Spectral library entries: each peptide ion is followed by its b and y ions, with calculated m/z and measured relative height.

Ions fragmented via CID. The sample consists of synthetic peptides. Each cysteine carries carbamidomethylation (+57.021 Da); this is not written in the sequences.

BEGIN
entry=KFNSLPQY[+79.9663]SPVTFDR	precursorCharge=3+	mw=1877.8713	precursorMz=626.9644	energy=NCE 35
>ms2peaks
219.111 [1] [y3^2]
269.635 [1] [y4^2]
276.171 [1] [b2]
290.146 [2] [y2]
367.695 [50] [y6^2]
390.214 [3] [b3]
408.224 [2] [b7^2]
411.211 [7] [y7^2]
437.214 [14] [y3]
477.246 [2] [b4]
529.739 [49] [b8^2]
532.726 [3] [y8^2]
538.262 [44] [y4]
573.255 [98] [b9^2]
590.330 [44] [b5]
596.755 [5] [y9^2]
637.330 [12] [y5]
645.282 [60] [y10^2]
671.316 [17] [b11^2]
687.382 [3] [b6]
701.824 [3] [y11^2]
721.839 [14] [b12^2]
734.383 [100] [y6]
745.340 [3] [y12^2]
795.374 [2] [b13^2]
802.361 [2] [y13^2]
815.441 [7] [b7]
821.415 [14] [y7]
852.887 [3] [b14^2]
875.895 [2] [y14^2]
1058.471 [4] [b8]
1064.445 [4] [y8]
1145.503 [19] [b9]
END

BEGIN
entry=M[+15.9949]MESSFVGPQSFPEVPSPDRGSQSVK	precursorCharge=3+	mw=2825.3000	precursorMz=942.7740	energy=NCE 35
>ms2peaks
408.126 [2] [b3]
495.158 [2] [b4]
579.299 [13] [y11^2]
628.833 [6] [y12^2]
693.355 [2] [y13^2]
729.258 [3] [b6]
741.881 [22] [y14^2]
761.426 [2] [y7]
815.415 [7] [y15^2]
828.327 [8] [b7]
858.931 [4] [y16^2]
885.348 [3] [b8]
922.961 [3] [y17^2]
971.487 [25] [y18^2]
973.506 [3] [y9]
999.998 [100] [y19^2]
1049.532 [30] [y20^2]
1110.459 [3] [b10]
1111.498 [2] [b20^2]
1123.066 [13] [y21^2]
1140.009 [2] [b21^2]
1157.591 [3] [y11]
1166.582 [12] [y22^2]
1210.098 [12] [y23^2]
1256.659 [1] [y12]
1274.619 [20] [y24^2]
1344.560 [3] [b12]
1482.755 [1] [y14]
1669.724 [1] [b15]
END

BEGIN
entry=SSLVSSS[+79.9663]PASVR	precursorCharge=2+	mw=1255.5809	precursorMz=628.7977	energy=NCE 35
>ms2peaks
274.187 [7] [y2]
288.155 [20] [b3]
361.219 [13] [y3]
387.224 [30] [b4]
392.173 [2] [y7^2]
432.257 [3] [y4]
435.689 [4] [y8^2]
474.256 [13] [b5]
485.224 [9] [y9^2]
529.309 [57] [y5]
541.766 [18] [y10^2]
561.288 [10] [b6]
585.282 [13] [y11^2]
696.308 [18] [y6]
728.286 [4] [b7]
783.340 [24] [y7]
825.339 [1] [b8]
870.372 [100] [y8]
896.376 [4] [b9]
969.440 [20] [y9]
983.408 [3] [b10]
1082.477 [4] [b11]
END